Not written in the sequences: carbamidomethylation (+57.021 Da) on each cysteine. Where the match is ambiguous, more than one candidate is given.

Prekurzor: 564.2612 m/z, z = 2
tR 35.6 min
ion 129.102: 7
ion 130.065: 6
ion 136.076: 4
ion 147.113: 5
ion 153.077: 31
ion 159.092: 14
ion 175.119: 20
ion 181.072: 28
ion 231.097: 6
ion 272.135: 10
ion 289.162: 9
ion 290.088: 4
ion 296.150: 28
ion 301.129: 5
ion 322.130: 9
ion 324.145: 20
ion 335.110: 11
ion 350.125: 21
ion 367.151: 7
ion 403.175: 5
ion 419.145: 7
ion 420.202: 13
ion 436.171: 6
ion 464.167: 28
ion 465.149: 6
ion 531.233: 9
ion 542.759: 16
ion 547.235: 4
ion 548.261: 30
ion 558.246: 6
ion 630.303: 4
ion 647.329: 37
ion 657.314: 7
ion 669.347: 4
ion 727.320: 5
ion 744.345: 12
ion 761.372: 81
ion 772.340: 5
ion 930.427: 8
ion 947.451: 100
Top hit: (+43.01)-HWNVQMNR
Certainty: confident
Modified residues: carbamylation on the N-terminus | Precursor error: -1.1 ppm | Share of listed intensity explained: 71% | Backbone bonds with an ion: 7 of 7 | Species: Homo sapiens
Labelled peaks: 153.077 [a1], 159.092 [Imm-W], 175.119 [y1], 181.072 [b1], 272.135 [y2-NH3], 289.162 [y2], 301.129 [internal-WN], 367.151 [b2], 403.175 [y3-NH3], 420.202 [y3], 464.167 [b3-NH3], 531.233 [y4-NH3], 548.261 [y4], 630.303 [y5-NH3], 647.329 [y5], 744.345 [y6-NH3], 761.372 [y6], 930.427 [y7-NH3], 947.451 [y7]

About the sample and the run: The sample originates from Homo sapiens. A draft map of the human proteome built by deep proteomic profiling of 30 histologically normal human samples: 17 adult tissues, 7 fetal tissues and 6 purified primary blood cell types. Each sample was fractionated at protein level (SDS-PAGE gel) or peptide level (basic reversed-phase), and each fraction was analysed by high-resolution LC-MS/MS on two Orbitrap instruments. Experimental condition: clinical group: histologically normal; time: adult; material: CD4+ T cells; extract: basic reversed-phase peptide fractionation; method: basic reversed-phase fractionation, LTQ Orbitrap Elite; fraction: 03. Cleaved with trypsin. Which fragmentation method? HCD.